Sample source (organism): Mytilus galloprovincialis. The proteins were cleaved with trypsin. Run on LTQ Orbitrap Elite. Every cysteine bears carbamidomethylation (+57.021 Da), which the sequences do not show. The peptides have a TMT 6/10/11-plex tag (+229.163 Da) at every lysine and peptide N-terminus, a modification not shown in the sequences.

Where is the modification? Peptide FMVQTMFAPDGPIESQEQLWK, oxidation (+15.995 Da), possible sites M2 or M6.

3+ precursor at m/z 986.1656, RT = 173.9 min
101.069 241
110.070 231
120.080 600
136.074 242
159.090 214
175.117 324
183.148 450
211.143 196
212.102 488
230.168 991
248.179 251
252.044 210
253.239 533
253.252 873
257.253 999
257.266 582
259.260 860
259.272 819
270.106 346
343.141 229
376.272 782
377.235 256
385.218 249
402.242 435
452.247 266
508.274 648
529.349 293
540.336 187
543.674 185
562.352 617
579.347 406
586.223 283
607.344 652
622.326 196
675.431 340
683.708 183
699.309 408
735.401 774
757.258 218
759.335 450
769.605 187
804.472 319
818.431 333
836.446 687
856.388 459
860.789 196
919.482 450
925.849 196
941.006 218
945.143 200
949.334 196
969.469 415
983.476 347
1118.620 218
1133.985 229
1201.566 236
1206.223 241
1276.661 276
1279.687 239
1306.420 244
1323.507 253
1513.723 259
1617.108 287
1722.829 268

The site that agrees with b2 at 508.274, b3 at 607.344 and b5 at 836.446 is M6 and not M2. The modification is located at M6, i.e. FMVQTM[Oxidation]FAPDGPIESQEQLWK.

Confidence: almost certain
Labelled peaks:
101.069 → immonium Q
120.080 → immonium F
159.090 → immonium W
230.168 → whole tag
270.106 → int. PDG
376.272 → y1
377.235 → b1
508.274 → b2
562.352 → y2
579.347 → a3
607.344 → b3
675.431 → y3
735.401 → b4
818.431 → b5-H2O
836.446 → b5
919.482 → b6-CH4SO
983.476 → b6
1276.661 → y8